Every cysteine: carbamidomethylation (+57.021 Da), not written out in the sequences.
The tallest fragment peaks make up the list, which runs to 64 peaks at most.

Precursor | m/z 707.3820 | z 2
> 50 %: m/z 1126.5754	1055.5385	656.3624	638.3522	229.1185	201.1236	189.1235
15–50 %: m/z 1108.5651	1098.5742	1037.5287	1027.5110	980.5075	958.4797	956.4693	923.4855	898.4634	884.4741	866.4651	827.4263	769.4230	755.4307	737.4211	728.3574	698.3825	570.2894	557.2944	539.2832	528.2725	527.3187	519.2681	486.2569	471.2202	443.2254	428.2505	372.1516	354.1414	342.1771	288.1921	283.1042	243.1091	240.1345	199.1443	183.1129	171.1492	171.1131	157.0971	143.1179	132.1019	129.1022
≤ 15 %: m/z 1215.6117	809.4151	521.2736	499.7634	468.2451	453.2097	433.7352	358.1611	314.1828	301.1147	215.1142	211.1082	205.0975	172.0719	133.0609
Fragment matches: int(VG-CO) (129.1022) | y1 (132.1019) | int(VG) (157.0971) | y2-H2O (171.1131) | int(VV-CO) (171.1492) | int(GGG) (172.0719) | y2 (189.1235) | int(VV) (199.1443) | a2 (201.1236) | b2-H2O (211.1082) | b2 (229.1185) | int(GGGA) (243.1091) | y3 (288.1921) | int(EGGG) (301.1147) | b3 (358.1611) | int(VEKA) (428.2505) | b8-H2O^2 (433.7352) | b4-H2O (468.2451) | b4 (486.2569) | b10^2 (499.7634) | b11-H2O^2 (519.2681) | b11^2 (528.2725) | b5-H2O (539.2832) | b5 (557.2944) | b6-H2O (638.3522) | b6 (656.3624) | parent-H2O^2 (698.3825) | b7-H2O (737.4211) | b7 (755.4307) | b8-H2O (866.4651) | b8 (884.4741) | b9-H2O (923.4855) | b10-H2O (980.5075) | b11-H2O (1037.5287) | b11 (1055.5385) | a12 (1098.5742) | b12-H2O (1108.5651) | b12 (1126.5754)
Likeliest peptide: EVEKAVVEGGGAVGL (0.99)
Monoisotopic mass: 1412.7511 Da
Error: -1.2 ppm
Explained intensity: 71%
Bond coverage: 12 of 14
Protein's organism: Caenorhabditis elegans
Measured neutral mass: 1412.749 Da
Order taken from the database: E1-V2

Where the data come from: The biological source of the sample is Caenorhabditis elegans. enzyme=chymotrypsin.